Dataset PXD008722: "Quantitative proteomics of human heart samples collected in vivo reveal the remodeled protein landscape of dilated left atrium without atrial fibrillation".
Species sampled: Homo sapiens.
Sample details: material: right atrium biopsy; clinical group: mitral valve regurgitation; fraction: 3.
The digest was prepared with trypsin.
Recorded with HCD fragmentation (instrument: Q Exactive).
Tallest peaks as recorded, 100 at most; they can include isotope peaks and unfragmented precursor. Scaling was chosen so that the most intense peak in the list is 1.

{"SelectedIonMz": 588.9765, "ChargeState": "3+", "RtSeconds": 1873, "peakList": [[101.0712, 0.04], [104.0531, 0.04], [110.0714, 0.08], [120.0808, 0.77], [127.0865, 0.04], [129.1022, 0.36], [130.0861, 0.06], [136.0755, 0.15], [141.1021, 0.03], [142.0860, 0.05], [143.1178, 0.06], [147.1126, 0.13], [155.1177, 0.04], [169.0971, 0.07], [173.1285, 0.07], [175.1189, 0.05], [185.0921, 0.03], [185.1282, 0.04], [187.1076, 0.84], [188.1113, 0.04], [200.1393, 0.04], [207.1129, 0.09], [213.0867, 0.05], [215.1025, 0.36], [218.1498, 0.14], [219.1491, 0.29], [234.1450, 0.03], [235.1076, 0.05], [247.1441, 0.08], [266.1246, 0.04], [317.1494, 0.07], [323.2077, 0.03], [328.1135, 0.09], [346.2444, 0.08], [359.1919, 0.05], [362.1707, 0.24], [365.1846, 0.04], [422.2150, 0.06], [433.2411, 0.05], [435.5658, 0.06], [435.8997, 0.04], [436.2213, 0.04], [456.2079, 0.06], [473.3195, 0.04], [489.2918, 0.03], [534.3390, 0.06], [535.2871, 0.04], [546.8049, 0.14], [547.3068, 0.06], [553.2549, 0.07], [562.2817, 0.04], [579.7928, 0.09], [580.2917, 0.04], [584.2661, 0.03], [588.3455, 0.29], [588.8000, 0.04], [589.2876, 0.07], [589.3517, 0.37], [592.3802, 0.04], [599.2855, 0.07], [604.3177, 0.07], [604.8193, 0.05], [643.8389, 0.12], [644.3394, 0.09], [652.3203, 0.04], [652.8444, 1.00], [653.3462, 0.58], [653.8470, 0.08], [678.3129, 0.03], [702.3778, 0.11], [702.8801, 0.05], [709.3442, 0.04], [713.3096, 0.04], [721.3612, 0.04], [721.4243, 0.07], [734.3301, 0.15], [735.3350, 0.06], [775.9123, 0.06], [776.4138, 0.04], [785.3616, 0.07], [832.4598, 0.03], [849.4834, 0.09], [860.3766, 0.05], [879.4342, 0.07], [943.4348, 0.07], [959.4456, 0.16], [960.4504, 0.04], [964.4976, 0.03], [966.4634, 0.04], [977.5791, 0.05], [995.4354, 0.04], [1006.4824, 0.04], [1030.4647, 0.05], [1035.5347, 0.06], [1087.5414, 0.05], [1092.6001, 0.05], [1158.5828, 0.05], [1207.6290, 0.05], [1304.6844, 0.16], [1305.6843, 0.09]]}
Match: DVFVPDDKQEFVKAK, confident
Mods: none
Molecular formula: C81H125N19O25
Theoretical neutral mass: 1763.9094 Da
Explained intensity: 65%
Cleavages seen: 12 of 14
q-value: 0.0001
Order not fixed by the main ion series: D1-V2, F11-V12
Peak labels: 652.8444 y11²⁺ | 187.1076 a2 | 120.0808 imm F | 653.3462 y11²⁺ isotope | 129.1022 y1-H2O | 215.1025 b2 | 219.1491 internal-VF-CO | 362.1707 b3 | 1304.6844 y11 | 218.1498 y2 | 546.8049 y9²⁺ | 147.1126 y1 | 643.8389 y11-H2O²⁺ | 702.3778 y12²⁺ | 849.4834 y7 | 644.3394 y11-H2O²⁺ isotope | 1305.6843 y11 isotope | 328.1135 internal-PDD | 346.2444 y3 | 653.8470 y11²⁺ 2nd isotope | 247.1441 internal-VF | 604.3177 y10²⁺ | 721.4243 y6 | 775.9123 y13²⁺ | 130.0861 y1-NH3 | 547.3068 y9²⁺ isotope | 456.2079 internal-PDDK | 702.8801 y12²⁺ isotope | 1092.6001 y9 | 604.8193 y10²⁺ isotope | 977.5791 y8 | 213.0867 internal-PD | 1207.6290 y10 | 592.3802 y5 | 188.1113 a2 isotope | 776.4138 y13²⁺ isotope | 713.3096 internal-PDDKQE | 200.1393 y2-H2O | 101.0712 imm Q | 584.2661 internal-PDDKQ | 832.4598 y7-NH3 | 185.0921 internal-PD-CO | 489.2918 y8²⁺